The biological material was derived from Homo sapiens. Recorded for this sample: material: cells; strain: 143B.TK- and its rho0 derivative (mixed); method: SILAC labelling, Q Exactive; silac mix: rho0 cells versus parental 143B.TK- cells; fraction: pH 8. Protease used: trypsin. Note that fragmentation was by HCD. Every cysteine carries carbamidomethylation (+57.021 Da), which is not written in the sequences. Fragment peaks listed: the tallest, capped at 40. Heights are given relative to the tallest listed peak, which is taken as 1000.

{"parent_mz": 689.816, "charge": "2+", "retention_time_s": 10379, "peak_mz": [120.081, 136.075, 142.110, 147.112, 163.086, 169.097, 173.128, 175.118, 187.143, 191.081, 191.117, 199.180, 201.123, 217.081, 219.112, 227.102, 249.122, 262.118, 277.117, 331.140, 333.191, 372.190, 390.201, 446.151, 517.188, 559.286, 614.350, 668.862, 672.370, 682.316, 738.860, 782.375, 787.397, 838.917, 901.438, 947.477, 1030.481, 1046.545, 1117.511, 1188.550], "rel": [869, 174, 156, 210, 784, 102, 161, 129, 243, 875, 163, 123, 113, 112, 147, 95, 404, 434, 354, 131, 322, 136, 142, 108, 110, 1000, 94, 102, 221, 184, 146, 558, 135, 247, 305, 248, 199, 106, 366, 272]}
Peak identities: [(147.112, "y1"), (333.191, "y2"), (559.286, "y4"), (672.370, "y5"), (787.397, "y6"), (901.438, "y7"), (1030.481, "y8"), (1117.511, "y9"), (1188.550, "y10"), (191.081, "b1"), (262.118, "b2"), (331.140, "b3-H2O"), (163.086, "a1"), (217.081, "internal-SE"), (227.102, "internal-PE"), (446.151, "internal-SEND"), (120.081, "imm. F")]
Shortlist:
#1 [Carbamyl]-FASENDLPEWK - confident, 99%
Modified residues: carbamylation on the N-terminus
Formula: C62H87N15O21
Theoretical neutral mass: 1377.6201 Da
Intensity explained: 60%
Bond coverage: 9 of 10
Taxon: Homo sapiens
Observed mass: 1377.617 Da